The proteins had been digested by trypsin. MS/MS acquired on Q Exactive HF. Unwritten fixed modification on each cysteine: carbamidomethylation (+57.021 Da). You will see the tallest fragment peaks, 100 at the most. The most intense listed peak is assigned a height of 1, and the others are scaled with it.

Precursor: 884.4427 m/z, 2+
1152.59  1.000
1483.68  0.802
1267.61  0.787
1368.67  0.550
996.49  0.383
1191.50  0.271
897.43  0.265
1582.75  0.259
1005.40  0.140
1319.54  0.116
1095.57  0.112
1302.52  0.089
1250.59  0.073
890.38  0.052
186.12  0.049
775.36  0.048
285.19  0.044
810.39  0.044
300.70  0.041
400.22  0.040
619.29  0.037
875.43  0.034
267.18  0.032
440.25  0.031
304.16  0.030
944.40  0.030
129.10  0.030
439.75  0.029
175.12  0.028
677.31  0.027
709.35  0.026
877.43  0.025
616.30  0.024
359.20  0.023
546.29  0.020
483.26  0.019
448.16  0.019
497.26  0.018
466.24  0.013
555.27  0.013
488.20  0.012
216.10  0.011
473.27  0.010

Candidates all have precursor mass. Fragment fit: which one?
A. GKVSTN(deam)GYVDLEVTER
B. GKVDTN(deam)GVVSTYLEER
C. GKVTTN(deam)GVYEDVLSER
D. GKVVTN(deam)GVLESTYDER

Option: B; peptide: GKVDTN(deam)GVVSTYLEER.

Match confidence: confident
Assigned peaks: 175.12 = y1; 304.16 = y2; 546.29 = y4; 709.35 = y5; 810.39 = y6; 897.43 = y7; 996.49 = y8; 1095.57 = y9; 1152.59 = y10; 1267.61 = y11; 1368.67 = y12; 1483.68 = y13; 1582.75 = y14; 186.12 = b2; 285.19 = b3; 400.22 = b4; 616.30 = b6; 1250.59 = y11-NH3; 267.18 = b3-H2O; 483.26 = b5-H2O; 875.43 = precursor-H2O^2+